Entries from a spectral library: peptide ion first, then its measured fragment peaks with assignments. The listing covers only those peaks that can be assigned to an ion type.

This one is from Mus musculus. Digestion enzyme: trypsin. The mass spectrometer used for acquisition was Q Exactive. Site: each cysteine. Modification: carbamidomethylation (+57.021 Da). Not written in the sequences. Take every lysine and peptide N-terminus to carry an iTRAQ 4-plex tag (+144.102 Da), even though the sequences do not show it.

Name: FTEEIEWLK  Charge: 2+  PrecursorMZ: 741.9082
```
120.081	7 (F immonium)
145.108	35 (whole tag)
159.092	18 (W immonium)
231.097	7 (internal TE)
243.134	5 (internal EI)
259.092	5 (internal EE)
264.182	12 (a1)
291.215	100 (y1)
292.178	27 (b1)
354.165	6 (internal EEI-18)
372.176	7 (internal EEI)
393.226	8 (b2)
404.299	68 (y2)
473.223	4 (internal TEEI)
494.274	7 (a3)
504.257	6 (b3-18)
522.268	33 (b3)
590.379	51 (y3)
623.317	10 (a4)
633.300	7 (b4-18)
651.311	70 (b4)
701.413	12 (y4-18)
719.422	28 (y4)
732.905	4 (precursor-18^2)
764.396	24 (b5)
832.506	17 (y5)
893.438	37 (b6)
961.549	13 (y6)
1090.590	8 (y7)
1191.640	17 (y8)
```
Estimated confidence: 99%

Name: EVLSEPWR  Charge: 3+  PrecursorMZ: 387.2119
```
102.055	23 (E immonium)
145.108	36 (whole tag)
158.092	14 (y1-17)
159.092	21 (W immonium)
175.119	79 (y1)
229.629	15 (y3^2)
246.156	39 (a1)
256.144	12 (internal PW-28)
274.152	100 (b1)
284.140	13 (internal PW)
344.171	14 (y2-17)
345.226	11 (a2)
361.198	38 (y2)
373.220	46 (b2)
441.224	7 (y3-17)
458.251	60 (y3)
486.305	18 (b3)
555.327	22 (b4-18)
569.282	6 (y4-18)
```
Estimated confidence: 99%

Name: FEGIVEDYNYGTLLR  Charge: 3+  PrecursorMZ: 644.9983
```
102.055	11 (E immonium)
120.081	9 (F immonium)
136.076	100 (Y immonium)
145.108	15 (whole tag)
175.119	39 (y1)
227.066	9 (internal ED-18)
245.077	9 (internal ED)
271.176	9 (y2-17)
288.203	12 (y2)
292.178	14 (b1)
401.287	11 (y3)
421.220	8 (b2)
478.242	64 (b3)
502.336	14 (y4)
559.356	52 (y5)
563.330	32 (a4)
591.326	73 (b4)
690.394	28 (b5)
722.419	34 (y6)
818.459	8 (y7-18)
819.438	23 (b6)
836.463	29 (y7)
934.465	31 (b7)
```
Estimated confidence: 99%

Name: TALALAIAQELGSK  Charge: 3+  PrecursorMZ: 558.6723
```
145.108	23 (whole tag)
200.103	12 (internal AQ)
291.215	47 (y1)
378.245	18 (y2)
430.279	16 (b3)
435.267	65 (y3)
501.315	60 (b4)
548.352	38 (y4)
614.399	65 (b5)
659.386	12 (y5-18)
677.395	17 (y5)
685.436	100 (b6)
788.424	11 (y6-17)
798.519	11 (b7)
```
Estimated confidence: 99%

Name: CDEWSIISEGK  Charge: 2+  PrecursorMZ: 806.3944
```
145.108	49 (whole tag)
277.144	24 (a1)
291.215	59 (y1)
305.140	27 (b1)
348.236	82 (y2)
420.167	72 (b2)
459.270	10 (y3-18)
477.279	28 (y3)
521.214	22 (a3)
549.210	74 (b3)
564.311	100 (y4)
677.395	56 (y5)
707.293	22 (a4)
735.288	29 (b4)
790.482	16 (y6)
804.310	47 (b5-18)
822.322	34 (b5)
877.512	36 (y7)
917.395	18 (b6-18)
935.400	10 (b6)
1063.594	12 (y8)
```
Estimated confidence: 90%